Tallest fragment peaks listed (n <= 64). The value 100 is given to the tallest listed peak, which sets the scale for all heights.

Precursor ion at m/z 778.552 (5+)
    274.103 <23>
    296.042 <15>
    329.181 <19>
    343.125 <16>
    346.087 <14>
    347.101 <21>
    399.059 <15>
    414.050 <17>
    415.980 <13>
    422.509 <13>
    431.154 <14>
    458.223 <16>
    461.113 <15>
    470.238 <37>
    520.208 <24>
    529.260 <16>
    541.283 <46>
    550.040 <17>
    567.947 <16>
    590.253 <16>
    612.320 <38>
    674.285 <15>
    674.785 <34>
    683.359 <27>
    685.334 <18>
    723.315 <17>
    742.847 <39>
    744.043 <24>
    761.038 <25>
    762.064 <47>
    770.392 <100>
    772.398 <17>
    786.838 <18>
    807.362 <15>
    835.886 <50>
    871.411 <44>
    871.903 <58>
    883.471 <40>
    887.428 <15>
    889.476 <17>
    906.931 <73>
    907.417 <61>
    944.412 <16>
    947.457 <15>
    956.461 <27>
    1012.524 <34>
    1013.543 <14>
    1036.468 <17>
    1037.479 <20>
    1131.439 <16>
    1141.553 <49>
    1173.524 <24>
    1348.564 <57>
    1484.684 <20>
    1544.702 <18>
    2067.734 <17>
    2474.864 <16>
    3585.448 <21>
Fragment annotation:
  470.24 y4
  541.28 y5
  612.32 y6
  683.36 y7
  770.39 y8
  883.47 y9
  1012.52 y10
  1141.55 y11
  685.33 y13^2
  1484.68 y14
  742.85 y14^2
  835.89 y15^2
  871.41 y16^2
  906.93 y17^2
  956.46 y18^2
  1036.47 y19^2
  329.18 b3
  458.22 b4
  529.26 b5
  887.43 b8
  1348.56 b12
  674.79 b12^2
  723.32 b13^2
  1544.70 b14
  947.46 y18-H2O^2
  807.36 b15-H2O^2
  274.10 internal-SGE
  347.10 internal-C[+57.0215]AD
  431.15 internal-WDE
  871.90 y16^2 iso1
  1013.54 y10 iso1
Peptide call: SIQEAKETC[+57.0215]ADDPVSGEC[+57.0215]VAAWDEVEELSAAASHAR, 99%
Modifications: carbamidomethylation on C9 and carbamidomethylation on C18 | Formula: C160H250N46O63S2 | Calculated mass: 3887.7214 Da | Intensity explained: 65% | Backbone bonds with an ion: 22 of 35 | Species: Arabidopsis thaliana | Measured neutral mass: 3887.724 Da | Order taken from the database: S1-Q3, K6-T8, C9-D12, S15-E17, E24-V25, S33-R36

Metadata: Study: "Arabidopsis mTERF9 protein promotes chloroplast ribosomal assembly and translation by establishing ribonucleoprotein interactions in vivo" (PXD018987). In terms of species, the sample is from Arabidopsis thaliana. Spectra were acquired on Q Exactive.